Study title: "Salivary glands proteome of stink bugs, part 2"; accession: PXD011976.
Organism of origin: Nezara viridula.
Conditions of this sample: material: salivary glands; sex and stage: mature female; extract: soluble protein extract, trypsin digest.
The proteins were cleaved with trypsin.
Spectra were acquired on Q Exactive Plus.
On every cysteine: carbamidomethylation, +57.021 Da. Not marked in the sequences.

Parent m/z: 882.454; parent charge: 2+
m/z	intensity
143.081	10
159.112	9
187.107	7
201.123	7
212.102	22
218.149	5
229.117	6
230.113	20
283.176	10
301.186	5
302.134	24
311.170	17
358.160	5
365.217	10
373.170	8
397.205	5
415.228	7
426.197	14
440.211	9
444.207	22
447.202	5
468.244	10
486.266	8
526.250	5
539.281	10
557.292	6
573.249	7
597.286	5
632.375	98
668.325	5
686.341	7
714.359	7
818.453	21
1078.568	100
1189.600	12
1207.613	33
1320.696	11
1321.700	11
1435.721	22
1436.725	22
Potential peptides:
* AASVDIEPYWPGLFAK, confident, 99%
Formula: C85H122N18O23
Intensity explained: 88%
Bonds covered: 10 of 15
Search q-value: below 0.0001
Protein match: Large ribosomal subunit protein P1 (NEZAVI_LOCUS7586, A0A9P0MP78)
Taxon: Nezara viridula
Fragment annotation: y2 218.149, y3 365.217, y6 632.375, y7 818.453, y9 1078.568, y10 1207.613, y11 1320.696, y12 1435.721, b2 143.081, b3 230.113, b5 444.207, b6 557.292, y2-NH3 201.123, y10-H2O 1189.600, b3-H2O 212.102, b4-H2O 311.170, b5-H2O 426.197, b6-H2O 539.281, b7-H2O 668.325, SV-CO internal 159.112, SV internal 187.107, DI internal 229.117, SVD internal 302.134, DIE internal 358.160, ASVD internal 373.170, PYW internal 447.202, PYWPGL internal 714.359, y11 isotope 1321.700, y12 isotope 1436.725